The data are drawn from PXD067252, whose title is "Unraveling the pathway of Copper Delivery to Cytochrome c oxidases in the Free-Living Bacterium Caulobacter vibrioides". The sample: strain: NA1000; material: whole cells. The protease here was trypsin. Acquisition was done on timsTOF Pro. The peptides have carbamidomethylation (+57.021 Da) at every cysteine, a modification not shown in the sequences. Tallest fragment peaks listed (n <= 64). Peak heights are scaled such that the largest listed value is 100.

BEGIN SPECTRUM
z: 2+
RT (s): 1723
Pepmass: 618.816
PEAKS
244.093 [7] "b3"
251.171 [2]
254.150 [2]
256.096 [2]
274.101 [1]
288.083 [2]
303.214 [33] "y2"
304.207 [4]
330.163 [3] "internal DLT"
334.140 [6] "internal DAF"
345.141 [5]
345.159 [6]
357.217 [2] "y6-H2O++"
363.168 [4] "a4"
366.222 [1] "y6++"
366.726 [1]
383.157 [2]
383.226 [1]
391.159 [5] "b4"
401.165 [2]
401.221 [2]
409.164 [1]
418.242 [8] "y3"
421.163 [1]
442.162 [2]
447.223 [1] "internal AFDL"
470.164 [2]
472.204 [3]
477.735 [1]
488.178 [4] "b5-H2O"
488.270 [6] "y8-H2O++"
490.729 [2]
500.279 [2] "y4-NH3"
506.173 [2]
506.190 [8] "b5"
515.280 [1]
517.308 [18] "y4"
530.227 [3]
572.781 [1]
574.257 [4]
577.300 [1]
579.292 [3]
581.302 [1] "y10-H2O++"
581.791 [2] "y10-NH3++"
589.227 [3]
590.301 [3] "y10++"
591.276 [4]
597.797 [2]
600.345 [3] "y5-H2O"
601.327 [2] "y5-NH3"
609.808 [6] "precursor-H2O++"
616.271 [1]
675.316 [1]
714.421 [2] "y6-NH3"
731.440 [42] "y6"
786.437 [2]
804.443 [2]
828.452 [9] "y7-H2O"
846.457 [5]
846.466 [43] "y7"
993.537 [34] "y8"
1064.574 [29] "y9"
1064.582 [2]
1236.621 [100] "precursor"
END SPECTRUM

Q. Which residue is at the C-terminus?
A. R = arginine.

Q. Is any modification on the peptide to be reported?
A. None to report.

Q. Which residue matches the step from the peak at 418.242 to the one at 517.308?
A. The residue mass of valine (V) is 99.068, which matches the gap of 99.066.

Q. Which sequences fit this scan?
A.
#1 GDAFDLTVDKR: 99%

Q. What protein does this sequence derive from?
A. Autotransporter protein (CCNA_00290, A0A0H3C5K7), residues 971 to 981.